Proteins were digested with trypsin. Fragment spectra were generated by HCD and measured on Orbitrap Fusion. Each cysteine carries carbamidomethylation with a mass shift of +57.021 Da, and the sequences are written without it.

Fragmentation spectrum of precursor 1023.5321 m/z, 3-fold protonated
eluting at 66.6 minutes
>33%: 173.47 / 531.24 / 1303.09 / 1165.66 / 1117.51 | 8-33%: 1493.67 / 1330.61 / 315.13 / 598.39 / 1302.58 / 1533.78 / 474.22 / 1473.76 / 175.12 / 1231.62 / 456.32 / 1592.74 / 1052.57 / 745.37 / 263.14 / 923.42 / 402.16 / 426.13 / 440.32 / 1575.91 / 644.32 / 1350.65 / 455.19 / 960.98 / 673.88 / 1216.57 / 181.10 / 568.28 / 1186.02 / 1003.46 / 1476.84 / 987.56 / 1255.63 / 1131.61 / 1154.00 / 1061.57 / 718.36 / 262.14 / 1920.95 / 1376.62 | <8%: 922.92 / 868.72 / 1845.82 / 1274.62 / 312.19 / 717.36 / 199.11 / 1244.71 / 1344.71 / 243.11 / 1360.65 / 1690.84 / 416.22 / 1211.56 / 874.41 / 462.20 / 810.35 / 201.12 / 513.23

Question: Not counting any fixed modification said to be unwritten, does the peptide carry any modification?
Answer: No, there is none to report.

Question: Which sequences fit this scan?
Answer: {"KVVISAPAGNDLPTIVYNVNEETIGPDDK": "99%"}

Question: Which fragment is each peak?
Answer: y5 at 531.24; b12 at 1165.66; y13 at 1493.67; y12 at 1330.61; b6 at 598.39; y4 at 474.22; y14 at 1592.74; b11 at 1052.57; y7 at 745.37; VY internal at 263.14; b4 at 440.32; b16 at 1575.91; y6 at 644.32; PAGND internal at 455.19; y11 at 1216.57; PT-18 internal at 181.10; PAGNDL internal at 568.28; y9 at 1003.46; b15 at 1476.84; y2 at 262.14; LPT internal at 312.19; PT internal at 199.11; b13-18 at 1244.71; AGN internal at 243.11; y8 at 874.41; IS internal at 201.12; y5-18 at 513.23

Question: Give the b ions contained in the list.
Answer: b4, b6, b11, b12, b15 and b16.

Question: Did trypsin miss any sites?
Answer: Missed cleavages: 1; C-terminal to K1.

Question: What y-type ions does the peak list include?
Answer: y2, y4, y5, y6, y7, y8, y9, y11, y12, y13 and y14.